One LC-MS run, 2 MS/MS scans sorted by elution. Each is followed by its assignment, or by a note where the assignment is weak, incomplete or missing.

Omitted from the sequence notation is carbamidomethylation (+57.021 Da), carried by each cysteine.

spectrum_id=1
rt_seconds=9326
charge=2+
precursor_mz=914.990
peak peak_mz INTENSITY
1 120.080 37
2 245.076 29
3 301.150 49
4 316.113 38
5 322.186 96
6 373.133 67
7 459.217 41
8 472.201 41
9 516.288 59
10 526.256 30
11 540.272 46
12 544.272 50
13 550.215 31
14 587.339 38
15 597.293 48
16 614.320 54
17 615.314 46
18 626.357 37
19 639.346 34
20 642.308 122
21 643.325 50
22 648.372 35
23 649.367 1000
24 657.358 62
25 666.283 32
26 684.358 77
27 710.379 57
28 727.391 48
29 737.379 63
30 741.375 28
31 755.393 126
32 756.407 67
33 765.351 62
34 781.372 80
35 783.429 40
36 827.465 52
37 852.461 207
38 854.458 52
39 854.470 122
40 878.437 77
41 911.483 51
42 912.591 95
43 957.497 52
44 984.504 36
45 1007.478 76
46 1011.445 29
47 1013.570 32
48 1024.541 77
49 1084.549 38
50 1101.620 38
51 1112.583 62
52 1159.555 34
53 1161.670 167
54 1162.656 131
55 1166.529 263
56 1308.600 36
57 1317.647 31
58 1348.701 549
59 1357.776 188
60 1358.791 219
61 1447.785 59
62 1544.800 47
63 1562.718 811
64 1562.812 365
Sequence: AAAEEGLLVGISSGAALAGTA (confidence 80%)
Neutral mass: 1827.965 Da
Ions assigned: 1358.791 -> y16 13C | 1357.776 -> y16 | 755.393 -> b8 | 642.308 -> b7 | 737.379 -> b8-H2O | 957.497 -> y12-H2O | 854.458 -> b9 | 911.483 -> b10 | 301.150 -> y4-H2O | 472.201 -> b5

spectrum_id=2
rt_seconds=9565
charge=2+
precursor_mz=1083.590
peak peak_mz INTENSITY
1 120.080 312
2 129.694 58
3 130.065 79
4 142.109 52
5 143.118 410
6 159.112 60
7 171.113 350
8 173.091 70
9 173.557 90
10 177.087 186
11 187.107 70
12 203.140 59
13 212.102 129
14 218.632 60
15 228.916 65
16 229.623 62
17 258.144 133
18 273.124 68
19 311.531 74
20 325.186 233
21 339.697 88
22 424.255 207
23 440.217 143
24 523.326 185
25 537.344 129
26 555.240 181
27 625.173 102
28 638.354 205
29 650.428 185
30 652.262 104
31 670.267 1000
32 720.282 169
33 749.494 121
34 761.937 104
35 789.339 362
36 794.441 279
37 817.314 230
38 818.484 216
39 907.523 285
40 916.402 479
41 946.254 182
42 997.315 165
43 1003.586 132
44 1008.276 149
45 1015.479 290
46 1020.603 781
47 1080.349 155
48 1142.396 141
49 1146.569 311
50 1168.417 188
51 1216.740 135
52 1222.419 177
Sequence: LLPNLVVDGVPVGGEDDFVVL (confidence 60%)
Neutral mass: 2165.165 Da
Ions assigned: 1020.603 -> b10 | 120.080 -> immonium F | 1146.569 -> y11 | 650.428 -> b6 | 1216.740 -> b12 | 1003.586 -> b10-NH3 | 749.494 -> b7

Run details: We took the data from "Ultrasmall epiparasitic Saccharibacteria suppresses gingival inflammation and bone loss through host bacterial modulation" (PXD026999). The sample is from Schaalia odontolytica. Cells grown 24 h in BHI; SDS boiling, freeze-thaw and washes to purify cell walls; mutanolysin release of cell wall proteins; FASP trypsin digestion; C18 cleanup; nanoLC-MS/MS on Orbitrap Fusion. Sample conditions: material: cell wall; medium: brain heart infusion (BHI) broth; time: 24 h growth; extract: mutanolysin-released cell wall proteins. Digestion enzyme: trypsin. Acquisition was done on Orbitrap Fusion.